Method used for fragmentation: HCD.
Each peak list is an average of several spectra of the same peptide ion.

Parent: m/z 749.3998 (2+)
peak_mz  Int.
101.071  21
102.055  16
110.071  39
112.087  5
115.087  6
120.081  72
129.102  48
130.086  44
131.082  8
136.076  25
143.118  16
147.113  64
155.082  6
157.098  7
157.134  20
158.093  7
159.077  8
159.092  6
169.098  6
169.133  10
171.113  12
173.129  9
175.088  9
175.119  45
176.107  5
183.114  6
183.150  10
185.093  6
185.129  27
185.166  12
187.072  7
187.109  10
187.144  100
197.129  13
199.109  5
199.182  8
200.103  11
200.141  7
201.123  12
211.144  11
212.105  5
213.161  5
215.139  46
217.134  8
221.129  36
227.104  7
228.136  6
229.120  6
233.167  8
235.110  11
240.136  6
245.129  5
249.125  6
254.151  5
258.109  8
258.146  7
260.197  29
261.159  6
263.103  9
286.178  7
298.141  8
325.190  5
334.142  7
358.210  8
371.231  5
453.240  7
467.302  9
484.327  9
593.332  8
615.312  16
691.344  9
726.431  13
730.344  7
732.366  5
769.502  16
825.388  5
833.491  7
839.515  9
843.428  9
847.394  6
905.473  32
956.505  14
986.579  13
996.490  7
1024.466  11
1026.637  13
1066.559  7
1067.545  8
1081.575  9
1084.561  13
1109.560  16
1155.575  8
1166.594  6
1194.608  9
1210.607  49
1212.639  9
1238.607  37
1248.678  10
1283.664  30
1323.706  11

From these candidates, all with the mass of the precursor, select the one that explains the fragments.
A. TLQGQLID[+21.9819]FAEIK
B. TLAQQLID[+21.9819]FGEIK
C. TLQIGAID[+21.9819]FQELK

B, sequence TLAQQLID[+21.9819]FGEIK.

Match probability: 99%
Annotated peaks: 147.113 (y_1 +K) | 260.197 (y_2 +I) | 593.332 (y_5 +FGE) | 730.344 (y_6 +D[+21.9819]) | 843.428 (y_7 +I) | 956.505 (y_8 +L) | 1084.561 (y_9 +Q) | 1212.639 (y_10 +Q) | 1283.664 (y_11 +A) | 215.139 (b_2 +TL) | 286.178 (b_3 +A) | 905.473 (b_8) | 1109.560 (b_10 +FG) | 1238.607 (b_11 +E) | 129.102 (y_1-H2O) | 130.086 (y_1-NH3) | 371.231 (y_3-H2O) | 1066.559 (y_9-H2O) | 1067.545 (y_9-NH3) | 1194.608 (y_10-H2O) | 197.129 (b_2-H2O) | 187.144 (a_2) | 1081.575 (a_10) | 1210.607 (a_11) | 157.134 (internal LA-CO) | 159.077 (internal GE-CO) | 185.129 (internal LA) | 187.072 (internal GE) | 200.103 (internal AQ) | 334.142 (internal FGE) | 101.071 (immonium Q) | 102.055 (immonium E) | 120.081 (immonium F)